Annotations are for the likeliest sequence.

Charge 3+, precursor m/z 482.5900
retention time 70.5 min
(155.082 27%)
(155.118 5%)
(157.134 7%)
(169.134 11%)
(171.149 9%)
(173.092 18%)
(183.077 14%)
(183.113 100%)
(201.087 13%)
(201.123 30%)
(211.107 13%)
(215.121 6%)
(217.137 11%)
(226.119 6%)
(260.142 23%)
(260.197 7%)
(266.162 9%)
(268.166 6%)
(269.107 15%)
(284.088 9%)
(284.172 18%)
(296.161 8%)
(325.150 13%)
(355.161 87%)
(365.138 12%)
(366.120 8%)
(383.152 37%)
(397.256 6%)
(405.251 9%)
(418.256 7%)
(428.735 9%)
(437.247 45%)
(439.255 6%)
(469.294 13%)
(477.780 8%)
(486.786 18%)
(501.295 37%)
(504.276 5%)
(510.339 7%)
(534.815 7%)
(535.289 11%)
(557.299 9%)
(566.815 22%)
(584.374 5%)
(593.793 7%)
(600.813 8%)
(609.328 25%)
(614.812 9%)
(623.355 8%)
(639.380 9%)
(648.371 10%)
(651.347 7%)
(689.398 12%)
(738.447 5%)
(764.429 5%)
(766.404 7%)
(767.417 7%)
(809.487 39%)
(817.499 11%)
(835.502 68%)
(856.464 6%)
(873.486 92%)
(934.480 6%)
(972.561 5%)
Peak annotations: y2 +HK 284.172, y3 +L 397.256, y4 +L 510.339, y5 +E 639.380, y6 +V 738.447, y7 +P 835.502, y7²⁺ 418.256, y8 +H 972.561, y8²⁺ 486.786, y10²⁺ +NM 609.328, y2-H2O 266.162, y7-H2O 817.499, y8-H2O²⁺ 477.780, y10-NH3²⁺ 600.813, b2-H2O 211.107, b3-H2O 325.150, a2 201.123, int(NMH) 383.152, int(PVEL) 439.255, int(PVELLH) 689.398
Proposed peptide: EVNMHPVELLHK
Confidence: 99%
Modified residues: none
Elemental formula: C64H104N18O18S
Calculated monoisotopic mass: 1444.7497 Da
Backbone bonds with an ion: 8 of 11
Residues whose order the peaks leave open: E1-V2, N3-M4, H11-K12

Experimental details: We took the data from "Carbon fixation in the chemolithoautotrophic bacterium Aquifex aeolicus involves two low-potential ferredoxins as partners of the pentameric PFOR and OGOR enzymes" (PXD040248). Taxonomy: Aquifex aeolicus. Cells lysed, total soluble and membrane proteins solubilised in 5% SDS, trypsin digested on S-Trap micro columns; nano-LC C18 (EASY-spray) on Q Exactive Plus, top-10 data-dependent acquisition, Proteome Discoverer/Sequest search. Conditions of this sample: strain: VF5; material: cells; medium: SME mineral medium with thiosulfate under H2/CO2; time: late exponential phase; extract: total protein extract (5% SDS), S-Trap digestion. Proteolytic enzyme: trypsin. Precursor fragmentation: HCD.